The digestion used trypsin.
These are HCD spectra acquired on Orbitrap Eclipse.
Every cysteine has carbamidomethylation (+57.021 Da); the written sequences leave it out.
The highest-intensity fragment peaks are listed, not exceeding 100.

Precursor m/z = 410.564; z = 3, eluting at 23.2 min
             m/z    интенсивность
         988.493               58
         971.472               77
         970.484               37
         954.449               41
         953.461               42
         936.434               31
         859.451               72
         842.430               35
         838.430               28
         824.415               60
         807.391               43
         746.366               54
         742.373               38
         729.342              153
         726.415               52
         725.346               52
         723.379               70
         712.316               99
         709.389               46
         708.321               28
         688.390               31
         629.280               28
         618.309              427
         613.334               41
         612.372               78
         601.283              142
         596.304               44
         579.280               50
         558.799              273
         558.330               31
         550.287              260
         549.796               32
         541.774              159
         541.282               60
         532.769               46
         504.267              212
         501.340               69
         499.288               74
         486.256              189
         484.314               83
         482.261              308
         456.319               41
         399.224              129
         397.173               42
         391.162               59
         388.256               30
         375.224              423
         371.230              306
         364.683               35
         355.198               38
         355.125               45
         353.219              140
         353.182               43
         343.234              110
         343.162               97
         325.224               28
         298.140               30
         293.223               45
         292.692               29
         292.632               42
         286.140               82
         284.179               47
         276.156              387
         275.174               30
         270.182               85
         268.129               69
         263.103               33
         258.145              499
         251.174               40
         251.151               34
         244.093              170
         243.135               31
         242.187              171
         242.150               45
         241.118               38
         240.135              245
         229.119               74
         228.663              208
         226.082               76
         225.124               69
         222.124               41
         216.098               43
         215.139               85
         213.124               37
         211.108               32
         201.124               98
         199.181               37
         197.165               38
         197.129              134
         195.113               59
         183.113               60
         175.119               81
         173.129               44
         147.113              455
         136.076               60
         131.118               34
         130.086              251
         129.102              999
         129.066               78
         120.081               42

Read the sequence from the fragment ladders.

The precursor m/z of 410.564 at charge 3+ translates to a neutral mass of 1228.670 Da.

The y ions, taken from the C-terminus, build up from water plus a proton (19.018):
y1 147.113: +128.095 = K
y2 276.156: +129.043 = E
y3 375.224: +99.068 = V
y4 504.267: +129.043 = E
y5 618.309: +114.042 = N
y6 746.366: +128.057 = Q
y7 859.451: +113.085 = L/I
y8 988.493: +129.042 = E
From the last y ion to the whole peptide (MH+): 241.18 = possibly K + L/I (order not shown)

b ions, from the N-terminus, starting at a proton (1.007):
b2 242.187: +241.180 = possibly K + L/I (order not shown)
b3 371.230: +129.043 = E
b4 484.314: +113.084 = L/I
b5 612.372: +128.058 = Q
b6 726.415: +114.043 = N

Putting the steps together: <gap 241.180>ELQNEVEK. This is not a full sequence. L = Leu or Ile.

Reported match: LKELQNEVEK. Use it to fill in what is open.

Gap 241.180 -> LK (241.179)
Peptide mass: 1228.666 Da (calculated).

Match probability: 99%
What each peak is: y1 +K 147.11, y2 +E 276.16, y3 +V 375.22, y4 +E 504.27, y5 +N 618.31, y6 +Q 746.37, y7 +L 859.45, y8 +E 988.49, y9++ +K 558.80, b2 +LK 242.19, b3 +E 371.23, b4 +L 484.31, b5 +Q 612.37, b6 +N 726.42, y1-H2O 129.10, y1-NH3 130.09, y2-H2O 258.15, y4-H2O 486.26, y5-NH3 601.28, y6-NH3 729.34, y6-H2O++ 364.68, y7-NH3 842.43, y8-H2O 970.48, y8-NH3 971.47, y9-H2O++ 549.80, y9-NH3++ 550.29, b3-H2O 353.22, b6-NH3 709.39, b6-NH3++ 355.20, b7-NH3 838.43, a3 343.23, a4 456.32, internal EV-CO 201.12, internal EV-H2O 211.11, internal EL-CO 215.14, internal NE-CO 216.10, internal EL-H2O 225.12, internal NE-H2O 226.08, internal EV 229.12, internal LQ 242.15, internal EL 243.14, internal NE 244.09, internal NEV 343.16, internal KELQ 499.29